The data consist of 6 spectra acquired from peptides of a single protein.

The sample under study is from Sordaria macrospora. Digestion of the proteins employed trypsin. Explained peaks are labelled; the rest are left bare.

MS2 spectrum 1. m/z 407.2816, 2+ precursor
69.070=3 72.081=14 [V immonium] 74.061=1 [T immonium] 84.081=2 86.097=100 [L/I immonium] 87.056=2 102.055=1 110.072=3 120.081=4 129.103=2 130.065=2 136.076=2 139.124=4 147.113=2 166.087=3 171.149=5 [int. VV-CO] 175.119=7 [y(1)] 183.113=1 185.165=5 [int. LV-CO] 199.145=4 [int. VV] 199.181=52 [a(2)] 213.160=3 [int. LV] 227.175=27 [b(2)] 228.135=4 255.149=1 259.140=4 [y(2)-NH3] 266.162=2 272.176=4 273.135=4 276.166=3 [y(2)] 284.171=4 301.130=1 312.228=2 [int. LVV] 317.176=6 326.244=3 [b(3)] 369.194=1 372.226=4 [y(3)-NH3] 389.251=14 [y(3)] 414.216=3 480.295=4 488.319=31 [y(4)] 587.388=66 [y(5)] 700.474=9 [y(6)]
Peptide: ILVVLTR - firm, 99%

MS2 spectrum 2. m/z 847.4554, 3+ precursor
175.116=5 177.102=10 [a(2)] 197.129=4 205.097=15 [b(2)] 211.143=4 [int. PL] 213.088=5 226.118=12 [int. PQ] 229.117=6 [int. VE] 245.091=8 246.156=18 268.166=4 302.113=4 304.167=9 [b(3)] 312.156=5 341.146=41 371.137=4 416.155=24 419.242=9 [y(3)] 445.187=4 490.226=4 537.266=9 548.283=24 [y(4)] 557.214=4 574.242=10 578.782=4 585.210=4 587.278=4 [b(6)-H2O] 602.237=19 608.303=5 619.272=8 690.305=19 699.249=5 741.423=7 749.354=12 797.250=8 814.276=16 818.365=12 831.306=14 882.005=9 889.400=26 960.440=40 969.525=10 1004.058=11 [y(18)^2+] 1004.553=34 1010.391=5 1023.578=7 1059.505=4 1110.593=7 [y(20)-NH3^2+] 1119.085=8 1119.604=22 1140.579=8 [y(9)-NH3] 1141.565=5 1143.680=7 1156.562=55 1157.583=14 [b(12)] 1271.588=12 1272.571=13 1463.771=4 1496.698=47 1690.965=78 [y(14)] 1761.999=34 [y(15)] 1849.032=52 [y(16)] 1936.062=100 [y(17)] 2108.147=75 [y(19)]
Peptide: GFVETASSAPLPLIPQRLDEFPR - firm, 98%
Looks chimeric with: FNGNWNDPVPQDPVAAQAEEDAR, 3+, precursor 847.39. Ions: y(2) at 246.156, y(4) at 490.226, y(5) at 619.272, y(6) at 690.305, y(7) at 818.365, y(8) at 889.400, y(9) at 960.440, y(10) at 1059.505, y(11) at 1156.562, y(12) at 1271.588, y(14) at 1496.698

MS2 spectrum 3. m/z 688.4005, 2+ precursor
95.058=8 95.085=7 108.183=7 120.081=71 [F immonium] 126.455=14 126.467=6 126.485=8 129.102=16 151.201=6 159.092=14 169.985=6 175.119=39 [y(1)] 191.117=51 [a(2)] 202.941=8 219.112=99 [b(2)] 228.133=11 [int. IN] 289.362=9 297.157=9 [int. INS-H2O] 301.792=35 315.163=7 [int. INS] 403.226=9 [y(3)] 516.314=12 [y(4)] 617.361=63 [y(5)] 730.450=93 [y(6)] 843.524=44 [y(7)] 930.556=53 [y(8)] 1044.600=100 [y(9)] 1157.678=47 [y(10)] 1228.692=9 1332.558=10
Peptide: FAINSLLTLLDR - firm, 99%

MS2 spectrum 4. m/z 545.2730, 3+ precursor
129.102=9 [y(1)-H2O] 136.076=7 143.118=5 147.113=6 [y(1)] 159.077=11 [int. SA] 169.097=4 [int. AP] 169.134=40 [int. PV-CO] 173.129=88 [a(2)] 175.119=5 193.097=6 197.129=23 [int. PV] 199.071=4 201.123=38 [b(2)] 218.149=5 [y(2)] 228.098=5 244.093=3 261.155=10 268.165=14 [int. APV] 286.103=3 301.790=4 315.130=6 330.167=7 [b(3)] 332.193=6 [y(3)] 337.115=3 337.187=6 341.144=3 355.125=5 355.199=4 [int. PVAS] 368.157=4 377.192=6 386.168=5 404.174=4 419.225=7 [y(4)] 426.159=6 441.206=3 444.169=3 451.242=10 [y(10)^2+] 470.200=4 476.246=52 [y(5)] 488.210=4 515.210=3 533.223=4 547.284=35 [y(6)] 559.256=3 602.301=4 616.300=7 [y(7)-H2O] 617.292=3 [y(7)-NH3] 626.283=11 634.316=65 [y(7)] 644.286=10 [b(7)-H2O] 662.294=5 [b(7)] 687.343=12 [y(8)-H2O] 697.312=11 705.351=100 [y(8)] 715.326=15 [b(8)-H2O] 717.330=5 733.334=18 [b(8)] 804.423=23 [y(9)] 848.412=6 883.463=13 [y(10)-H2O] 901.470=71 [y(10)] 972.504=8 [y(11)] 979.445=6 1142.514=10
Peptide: SLESSSAAPVASAGSNAK - firm, 99%

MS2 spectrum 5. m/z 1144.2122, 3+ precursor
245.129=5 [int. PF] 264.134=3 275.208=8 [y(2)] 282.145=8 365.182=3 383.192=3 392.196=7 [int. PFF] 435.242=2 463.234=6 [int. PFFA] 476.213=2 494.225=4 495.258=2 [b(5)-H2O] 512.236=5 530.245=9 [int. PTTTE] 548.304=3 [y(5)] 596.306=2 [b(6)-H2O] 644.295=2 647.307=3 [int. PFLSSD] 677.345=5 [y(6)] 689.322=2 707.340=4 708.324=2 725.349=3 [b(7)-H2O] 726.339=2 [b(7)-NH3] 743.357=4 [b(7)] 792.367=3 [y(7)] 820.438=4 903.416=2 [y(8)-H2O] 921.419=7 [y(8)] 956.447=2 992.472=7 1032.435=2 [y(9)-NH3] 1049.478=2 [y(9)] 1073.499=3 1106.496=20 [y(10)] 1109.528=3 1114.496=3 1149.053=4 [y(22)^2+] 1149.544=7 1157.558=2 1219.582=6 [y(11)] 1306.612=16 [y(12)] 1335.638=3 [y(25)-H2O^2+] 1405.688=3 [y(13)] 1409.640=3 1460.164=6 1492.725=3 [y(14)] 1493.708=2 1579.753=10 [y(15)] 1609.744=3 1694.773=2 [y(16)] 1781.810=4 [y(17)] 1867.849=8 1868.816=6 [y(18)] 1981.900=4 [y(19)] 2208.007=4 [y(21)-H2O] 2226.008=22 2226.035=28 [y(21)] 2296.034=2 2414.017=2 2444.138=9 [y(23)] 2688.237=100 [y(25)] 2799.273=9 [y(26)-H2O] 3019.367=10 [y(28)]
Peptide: VNPTTTEPFFAPFLSSDSSVSLGQEDESADKK - firm, 99%

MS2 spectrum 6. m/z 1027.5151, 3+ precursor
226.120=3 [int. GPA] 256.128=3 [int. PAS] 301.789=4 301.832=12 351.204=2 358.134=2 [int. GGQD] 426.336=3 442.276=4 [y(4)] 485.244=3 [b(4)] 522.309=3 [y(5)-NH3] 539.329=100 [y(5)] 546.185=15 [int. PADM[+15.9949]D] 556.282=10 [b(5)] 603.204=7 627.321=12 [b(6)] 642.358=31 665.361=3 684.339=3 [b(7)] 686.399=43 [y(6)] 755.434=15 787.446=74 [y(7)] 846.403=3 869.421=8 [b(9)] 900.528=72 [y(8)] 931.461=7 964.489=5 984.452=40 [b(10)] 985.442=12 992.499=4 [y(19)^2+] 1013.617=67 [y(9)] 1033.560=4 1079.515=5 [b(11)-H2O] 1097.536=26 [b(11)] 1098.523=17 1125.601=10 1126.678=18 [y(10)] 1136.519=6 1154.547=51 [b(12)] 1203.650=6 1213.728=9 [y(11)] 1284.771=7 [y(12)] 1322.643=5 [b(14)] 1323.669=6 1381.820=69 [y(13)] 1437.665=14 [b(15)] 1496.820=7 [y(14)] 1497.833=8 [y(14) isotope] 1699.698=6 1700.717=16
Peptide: ERQAAAGGQDLGPADM[+15.9949]DPASILLTFPPGLR - good, 90%

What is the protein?
HECT-type E3 ubiquitin transferase (SMACR_06263, A0A8S8ZDN5).